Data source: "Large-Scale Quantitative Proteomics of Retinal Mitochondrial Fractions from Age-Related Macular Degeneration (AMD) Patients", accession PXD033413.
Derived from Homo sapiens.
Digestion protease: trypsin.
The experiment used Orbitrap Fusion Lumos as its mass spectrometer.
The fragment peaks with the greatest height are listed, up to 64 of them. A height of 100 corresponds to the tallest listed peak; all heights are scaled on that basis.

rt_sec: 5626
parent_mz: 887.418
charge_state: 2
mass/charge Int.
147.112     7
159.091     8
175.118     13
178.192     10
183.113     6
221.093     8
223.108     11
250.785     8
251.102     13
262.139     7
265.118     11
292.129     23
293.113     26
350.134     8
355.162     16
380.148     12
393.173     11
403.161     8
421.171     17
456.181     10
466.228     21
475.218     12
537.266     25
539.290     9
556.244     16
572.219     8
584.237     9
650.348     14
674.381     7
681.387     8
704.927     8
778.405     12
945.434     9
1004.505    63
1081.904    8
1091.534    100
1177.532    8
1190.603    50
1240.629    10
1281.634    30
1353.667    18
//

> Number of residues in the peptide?
Residues: 16.

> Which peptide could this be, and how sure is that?
#1 AGYEYVSPEQLAGFDK (confident)

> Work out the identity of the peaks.
mz,ion
147.11,y(1)
221.09,int GY
262.14,y(2)
265.12,int YE-CO
292.13,b(3)
293.11,int YE
350.13,int GYE
355.16,int PEQ
393.17,a(4)
403.16,b(4)-H2O
421.17,b(4)
466.23,y(4)
537.27,y(5)
584.24,b(5)
650.35,y(6)
778.41,y(7)
1004.51,y(9)
1091.53,y(10)
1190.60,y(11)
1353.67,y(12)

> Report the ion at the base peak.
m/z 1091.534, ion y(10), the last 10 residues (SPEQLAGFDK), charge 1+.

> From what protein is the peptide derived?
Ethanolaminephosphotransferase 1 (SELENOI, Q9C0D9), residues 2 to 17.

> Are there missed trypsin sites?
No.

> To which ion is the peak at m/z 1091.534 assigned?
m/z 1091.534 is identified as y(10), representing the last 10 residues (SPEQLAGFDK), charge 1+.